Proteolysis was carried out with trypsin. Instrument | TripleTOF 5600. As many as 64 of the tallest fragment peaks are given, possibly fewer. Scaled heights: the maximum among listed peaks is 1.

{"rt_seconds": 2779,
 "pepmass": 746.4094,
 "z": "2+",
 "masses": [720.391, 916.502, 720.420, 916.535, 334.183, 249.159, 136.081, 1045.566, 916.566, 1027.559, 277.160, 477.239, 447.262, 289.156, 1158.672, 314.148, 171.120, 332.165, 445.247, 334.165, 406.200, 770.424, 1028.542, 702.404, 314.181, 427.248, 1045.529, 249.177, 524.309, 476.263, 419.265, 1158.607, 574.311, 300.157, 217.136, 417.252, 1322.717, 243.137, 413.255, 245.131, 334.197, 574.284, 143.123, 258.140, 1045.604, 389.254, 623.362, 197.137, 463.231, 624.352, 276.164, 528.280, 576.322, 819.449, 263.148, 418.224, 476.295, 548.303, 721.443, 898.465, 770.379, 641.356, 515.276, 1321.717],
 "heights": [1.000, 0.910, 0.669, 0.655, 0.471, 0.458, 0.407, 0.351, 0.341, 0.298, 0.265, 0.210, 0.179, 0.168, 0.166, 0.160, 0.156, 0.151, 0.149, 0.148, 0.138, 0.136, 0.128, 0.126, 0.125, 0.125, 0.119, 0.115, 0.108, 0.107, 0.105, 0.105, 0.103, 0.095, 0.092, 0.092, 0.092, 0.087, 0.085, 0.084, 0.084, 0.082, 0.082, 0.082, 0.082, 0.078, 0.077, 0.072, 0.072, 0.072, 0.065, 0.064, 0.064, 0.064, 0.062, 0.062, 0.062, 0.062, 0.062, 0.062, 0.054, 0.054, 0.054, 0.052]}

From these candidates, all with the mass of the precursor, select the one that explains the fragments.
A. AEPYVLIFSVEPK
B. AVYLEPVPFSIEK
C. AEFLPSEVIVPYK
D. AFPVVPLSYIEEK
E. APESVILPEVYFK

The answer is B.

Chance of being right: 99%
Peak labels: a2 at 143.12, b2 at 171.12, y2-H2O at 258.14, y2 at 276.16, internal-PFS-H2O at 314.15, internal-PFS at 332.17, b3 at 334.18, y3 at 389.25, internal-YLE at 406.20, a4 at 419.27, internal-PFSI at 445.25, b4 at 447.26, y4 at 476.26, internal-FSIE at 477.24, internal-PVPFS at 528.28, b5 at 576.32, y5 at 623.36, y6-H2O at 702.40, y6 at 720.39, y7 at 819.45, y8 at 916.50, y9-H2O at 1027.56, y9-NH3 at 1028.54, y9 at 1045.57, y10 at 1158.67, y11 at 1321.72